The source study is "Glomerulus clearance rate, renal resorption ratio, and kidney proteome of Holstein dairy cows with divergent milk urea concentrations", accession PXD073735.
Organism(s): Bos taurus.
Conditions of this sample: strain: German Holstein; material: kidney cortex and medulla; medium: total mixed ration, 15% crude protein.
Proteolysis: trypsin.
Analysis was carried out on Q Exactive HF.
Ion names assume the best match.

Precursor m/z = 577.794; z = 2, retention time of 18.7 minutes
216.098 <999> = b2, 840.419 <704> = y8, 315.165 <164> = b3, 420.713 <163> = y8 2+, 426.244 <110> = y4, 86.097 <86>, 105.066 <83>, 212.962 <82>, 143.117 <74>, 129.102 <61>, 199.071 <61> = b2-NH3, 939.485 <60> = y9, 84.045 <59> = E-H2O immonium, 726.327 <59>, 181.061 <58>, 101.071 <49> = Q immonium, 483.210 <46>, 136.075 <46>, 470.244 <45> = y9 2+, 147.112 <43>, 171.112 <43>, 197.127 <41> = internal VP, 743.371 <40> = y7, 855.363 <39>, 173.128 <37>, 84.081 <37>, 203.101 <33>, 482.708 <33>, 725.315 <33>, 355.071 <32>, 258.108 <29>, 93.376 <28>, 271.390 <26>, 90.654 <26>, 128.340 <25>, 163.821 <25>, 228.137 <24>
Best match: SQVPSTEGPPR
Confidence in the match: 0.90
Alternative assignments: none
Intensity explained: 69%; Cleavages seen: 4 of 10; Organism: Bos taurus; Observed mass: 1153.573 Da; Order not fixed by the main ion series: S1-Q2, S5-E7, G8-R11